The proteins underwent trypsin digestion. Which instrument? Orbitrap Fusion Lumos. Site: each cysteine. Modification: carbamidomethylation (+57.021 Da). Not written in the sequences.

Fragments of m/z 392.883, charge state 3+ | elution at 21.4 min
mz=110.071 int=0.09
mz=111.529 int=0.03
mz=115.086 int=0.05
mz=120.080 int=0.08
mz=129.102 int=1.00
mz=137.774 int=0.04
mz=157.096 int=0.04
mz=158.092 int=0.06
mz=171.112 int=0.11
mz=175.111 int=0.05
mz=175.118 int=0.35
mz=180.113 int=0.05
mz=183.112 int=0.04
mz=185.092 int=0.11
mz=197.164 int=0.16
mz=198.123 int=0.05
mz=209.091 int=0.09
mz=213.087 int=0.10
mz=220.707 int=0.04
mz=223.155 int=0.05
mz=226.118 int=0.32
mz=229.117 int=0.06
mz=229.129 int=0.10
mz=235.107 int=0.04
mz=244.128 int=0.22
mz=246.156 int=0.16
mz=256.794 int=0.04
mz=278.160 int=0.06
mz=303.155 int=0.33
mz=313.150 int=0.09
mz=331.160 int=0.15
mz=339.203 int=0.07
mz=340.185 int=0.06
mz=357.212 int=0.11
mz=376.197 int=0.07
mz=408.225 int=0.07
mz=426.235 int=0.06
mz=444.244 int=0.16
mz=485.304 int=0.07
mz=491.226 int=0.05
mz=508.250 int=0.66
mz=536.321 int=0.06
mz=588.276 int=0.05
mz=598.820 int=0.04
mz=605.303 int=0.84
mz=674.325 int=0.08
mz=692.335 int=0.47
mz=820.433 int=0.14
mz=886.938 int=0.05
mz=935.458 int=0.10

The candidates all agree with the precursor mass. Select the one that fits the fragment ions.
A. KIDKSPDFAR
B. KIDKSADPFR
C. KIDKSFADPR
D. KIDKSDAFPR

KIDKSPDFAR (A).

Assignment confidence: 99%
Identified fragments: 175.118 is y1, 246.156 is y2, 508.250 is y4, 605.303 is y5, 303.155 is y5++, 692.335 is y6, 820.433 is y7, 935.458 is y8, 357.212 is b3, 485.304 is b4, 158.092 is y1-NH3, 229.129 is y2-NH3, 376.197 is y3-NH3, 491.226 is y4-NH3, 588.276 is y5-NH3, 674.325 is y6-H2O, 339.203 is b3-H2O, 340.185 is b3-NH3, 278.160 is b5-NH3++, 157.096 is int(SP-CO), 185.092 is int(SP), 213.087 is int(PD), 229.117 is int(ID), 244.128 is int(DK), 313.150 is int(DKS-H2O), 331.160 is int(DKS), 444.244 is int(IDKS), 120.080 is imm F